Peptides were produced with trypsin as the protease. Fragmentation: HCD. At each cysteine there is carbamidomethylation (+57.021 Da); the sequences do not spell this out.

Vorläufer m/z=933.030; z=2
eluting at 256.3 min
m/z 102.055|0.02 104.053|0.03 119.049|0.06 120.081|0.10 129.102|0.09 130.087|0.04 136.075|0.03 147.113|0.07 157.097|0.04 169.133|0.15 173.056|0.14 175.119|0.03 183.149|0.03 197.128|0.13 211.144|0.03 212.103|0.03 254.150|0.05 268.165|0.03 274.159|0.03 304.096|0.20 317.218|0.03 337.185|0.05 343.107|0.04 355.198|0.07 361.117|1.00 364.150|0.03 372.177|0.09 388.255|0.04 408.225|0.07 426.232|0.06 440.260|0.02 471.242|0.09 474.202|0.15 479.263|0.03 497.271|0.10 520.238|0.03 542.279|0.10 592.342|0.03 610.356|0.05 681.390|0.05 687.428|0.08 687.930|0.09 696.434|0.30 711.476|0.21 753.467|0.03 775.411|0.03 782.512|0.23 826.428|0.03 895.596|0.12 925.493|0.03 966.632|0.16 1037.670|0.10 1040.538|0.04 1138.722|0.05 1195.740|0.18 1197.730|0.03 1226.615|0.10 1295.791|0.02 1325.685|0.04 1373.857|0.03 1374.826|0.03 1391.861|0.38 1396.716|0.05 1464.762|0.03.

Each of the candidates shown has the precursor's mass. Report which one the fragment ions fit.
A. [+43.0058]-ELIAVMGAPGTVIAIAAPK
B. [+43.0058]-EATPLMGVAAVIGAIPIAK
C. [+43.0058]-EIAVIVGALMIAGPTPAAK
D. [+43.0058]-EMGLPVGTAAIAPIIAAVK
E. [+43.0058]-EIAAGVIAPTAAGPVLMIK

The answer is D, [+43.0058]-EMGLPVGTAAIAPIIAAVK. b and y ions matched to peaks: 4 for A, 3 for B, 2 for C, 16 for D and 2 for E.

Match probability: 99%
Assigned peaks: 147.113 (y1) | 317.218 (y3) | 388.255 (y4) | 711.476 (y7) | 782.512 (y8) | 895.596 (y9) | 966.632 (y10) | 1037.670 (y11) | 1138.722 (y12) | 1195.740 (y13) | 1391.861 (y15) | 696.434 (y15(2+)) | 173.056 (b1) | 304.096 (b2) | 361.117 (b3) | 474.202 (b4) | 129.102 (y1-18) | 130.087 (y1-17) | 1373.857 (y15-18) | 1374.826 (y15-17) | 687.428 (y15-18(2+)) | 343.107 (b3-18) | 157.097 (int. VG) | 169.133 (int. PV-28) | 183.149 (int. LP-28) | 197.128 (int. PV) | 211.144 (int. LP) | 254.150 (int. PVG) | 268.165 (int. GLP) | 355.198 (int. PVGT) | 426.232 (int. PVGTA) | 497.271 (int. PVGTAA) | 102.055 (imm(E)) | 104.053 (imm(M)) | 687.930 (y15-18(2+) iso1)